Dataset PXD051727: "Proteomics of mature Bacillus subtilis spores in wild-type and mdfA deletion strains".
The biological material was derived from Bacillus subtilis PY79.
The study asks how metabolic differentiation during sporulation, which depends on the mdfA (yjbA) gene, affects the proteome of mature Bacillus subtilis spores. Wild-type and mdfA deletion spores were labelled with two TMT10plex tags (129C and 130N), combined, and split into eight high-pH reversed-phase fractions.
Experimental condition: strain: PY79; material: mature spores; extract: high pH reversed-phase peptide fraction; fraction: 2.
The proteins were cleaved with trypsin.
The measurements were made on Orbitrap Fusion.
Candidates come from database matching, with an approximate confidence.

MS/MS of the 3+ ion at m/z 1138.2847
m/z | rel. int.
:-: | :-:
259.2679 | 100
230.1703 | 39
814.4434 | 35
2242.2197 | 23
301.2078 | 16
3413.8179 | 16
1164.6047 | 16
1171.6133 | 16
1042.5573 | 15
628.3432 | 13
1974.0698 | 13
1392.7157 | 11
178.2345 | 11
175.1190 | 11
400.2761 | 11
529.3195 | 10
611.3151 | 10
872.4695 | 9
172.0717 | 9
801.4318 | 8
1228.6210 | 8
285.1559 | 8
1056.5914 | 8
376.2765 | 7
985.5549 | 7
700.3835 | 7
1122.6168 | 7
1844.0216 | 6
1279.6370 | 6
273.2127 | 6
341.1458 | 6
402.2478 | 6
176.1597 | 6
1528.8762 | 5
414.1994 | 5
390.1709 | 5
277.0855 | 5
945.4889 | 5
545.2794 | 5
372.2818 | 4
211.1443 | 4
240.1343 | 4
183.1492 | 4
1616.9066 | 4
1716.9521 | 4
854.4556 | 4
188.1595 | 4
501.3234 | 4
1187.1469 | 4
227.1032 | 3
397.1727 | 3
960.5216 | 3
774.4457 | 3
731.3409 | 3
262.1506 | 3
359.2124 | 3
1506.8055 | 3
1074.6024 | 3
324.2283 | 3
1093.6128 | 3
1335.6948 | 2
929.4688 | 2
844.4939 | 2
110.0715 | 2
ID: (+229.16)-AVEGNTALAN(+0.98)K(+229.16)SVEELVADLN(+0.98)SVPENIR
Chance of being right: 98%
PTMs: a TMT 6/10/11-plex tag on the N-terminus, deamidation on N10, a TMT 6/10/11-plex tag on K11 and deamidation on N21
Matched intensity: 51%
Protein's organism: Bacillus subtilis
Measured neutral mass: 3411.832 Da
Order taken from the database: G4-N5, S12-E14, E15-V17, A18-D19, S22-V23, P24-E25, N26-I27
Fragment annotation:
175.1190	y1+
402.2478	y3+
628.3432	y5+
814.4434	y7+
929.4688	y8+
1042.5573	y9+
1228.6210	y11+
2242.2197	y18+
301.2078	b1+
400.2761	b2+
529.3195	b3+
700.3835	b5+
801.4318	b6+
872.4695	b7+
985.5549	b8+
1056.5914	b9+
1171.6133	b10+
1528.8762	b11+
1844.0216	b14+
611.3151	y5-NH3+
854.4556	b7-H2O+
273.2127	a1+
372.2818	a2+
501.3234	a3+
172.0717	int(GN)
227.1032	int(PE)
341.1458	int(PEN)
230.1703	tag ion